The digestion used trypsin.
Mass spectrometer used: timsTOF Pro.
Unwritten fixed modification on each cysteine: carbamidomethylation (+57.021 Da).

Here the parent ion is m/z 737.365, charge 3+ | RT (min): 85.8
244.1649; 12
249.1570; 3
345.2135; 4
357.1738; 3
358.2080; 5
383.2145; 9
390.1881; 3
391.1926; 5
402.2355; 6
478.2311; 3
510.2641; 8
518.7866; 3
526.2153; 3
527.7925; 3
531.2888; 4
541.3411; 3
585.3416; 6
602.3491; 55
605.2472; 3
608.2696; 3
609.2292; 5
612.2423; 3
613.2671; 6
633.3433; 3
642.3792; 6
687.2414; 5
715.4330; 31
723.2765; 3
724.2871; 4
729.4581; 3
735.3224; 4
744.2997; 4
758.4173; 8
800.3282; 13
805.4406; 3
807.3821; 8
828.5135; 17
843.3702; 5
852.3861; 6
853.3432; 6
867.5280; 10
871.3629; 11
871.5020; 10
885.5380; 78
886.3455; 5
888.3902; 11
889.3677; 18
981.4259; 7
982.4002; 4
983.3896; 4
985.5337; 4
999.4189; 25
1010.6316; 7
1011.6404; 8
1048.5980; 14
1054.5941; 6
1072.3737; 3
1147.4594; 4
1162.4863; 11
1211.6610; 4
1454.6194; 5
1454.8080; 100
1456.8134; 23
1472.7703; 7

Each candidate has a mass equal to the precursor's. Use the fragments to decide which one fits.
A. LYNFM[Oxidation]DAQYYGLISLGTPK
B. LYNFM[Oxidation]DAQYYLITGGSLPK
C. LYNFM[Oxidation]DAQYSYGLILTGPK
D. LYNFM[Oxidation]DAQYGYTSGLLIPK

A, i.e. LYNFM[Oxidation]DAQYYGLISLGTPK.

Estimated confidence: 0.99
Marked peaks:
| m/z | ion |
|---|---|
| 244.1649 | y2 |
| 249.1570 | a2 |
| 345.2135 | y3 |
| 391.1926 | b3 |
| 402.2355 | y4 |
| 602.3491 | y6 |
| 715.4330 | y7 |
| 800.3282 | b6 |
| 828.5135 | y8 |
| 843.3702 | a7 |
| 853.3432 | b7-H2O |
| 867.5280 | y9-H2O |
| 871.3629 | b7 |
| 885.5380 | y9 |
| 982.4002 | b8-NH3 |
| 999.4189 | b8 |
| 1048.5980 | y10 |
| 1162.4863 | b9 |
| 1211.6610 | y11 |